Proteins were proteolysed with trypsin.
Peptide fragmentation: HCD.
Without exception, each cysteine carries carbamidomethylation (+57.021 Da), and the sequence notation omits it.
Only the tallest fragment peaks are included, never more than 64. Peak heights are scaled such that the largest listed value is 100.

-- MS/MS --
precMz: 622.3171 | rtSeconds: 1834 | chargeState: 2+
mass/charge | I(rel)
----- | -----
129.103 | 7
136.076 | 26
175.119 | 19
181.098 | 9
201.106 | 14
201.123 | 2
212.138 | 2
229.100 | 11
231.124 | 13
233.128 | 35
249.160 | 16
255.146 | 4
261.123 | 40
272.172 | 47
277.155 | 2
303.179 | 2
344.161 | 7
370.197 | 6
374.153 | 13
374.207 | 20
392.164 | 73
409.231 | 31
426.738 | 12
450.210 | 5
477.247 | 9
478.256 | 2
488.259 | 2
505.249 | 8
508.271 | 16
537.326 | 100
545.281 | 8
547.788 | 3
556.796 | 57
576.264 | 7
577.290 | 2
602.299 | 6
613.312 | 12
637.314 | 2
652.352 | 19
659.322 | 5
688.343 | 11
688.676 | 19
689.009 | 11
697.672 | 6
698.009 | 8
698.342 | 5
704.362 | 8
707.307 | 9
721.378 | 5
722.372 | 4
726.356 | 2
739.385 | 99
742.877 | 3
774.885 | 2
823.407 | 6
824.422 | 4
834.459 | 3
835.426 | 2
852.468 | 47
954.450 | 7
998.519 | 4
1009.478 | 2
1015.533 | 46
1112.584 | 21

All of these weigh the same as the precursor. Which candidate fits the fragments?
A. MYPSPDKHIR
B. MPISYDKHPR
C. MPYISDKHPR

C, that is, MPYISDKHPR. A count of matched b and y ions gives 6 for A, 11 for B and 17 for C.

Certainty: confident, 99%
Annotation: 136.076 is imm. Y; 175.119 is y1; 201.106 is a2; 201.123 is int(IS); 229.100 is b2; 233.128 is int(PY-CO); 249.160 is int(YI-CO); 255.146 is y2-NH3; 261.123 is int(PY); 272.172 is y2; 277.155 is int(YI); 370.197 is y6^2+; 374.153 is b3-H2O; 374.207 is int(PYI); 392.164 is b3; 409.231 is y3; 426.738 is y7^2+; 505.249 is b4; 508.271 is y8^2+; 537.326 is y4; 547.788 is y9-H2O^2+; 556.796 is y9^2+; 576.264 is int(PYISD); 613.312 is p-H2O^2+; 652.352 is y5; 704.362 is int(PYISDK); 707.307 is b6; 721.378 is y6-H2O; 739.385 is y6; 834.459 is y7-H2O; 852.468 is y7; 954.450 is b8-H2O; 1015.533 is y8; 1112.584 is y9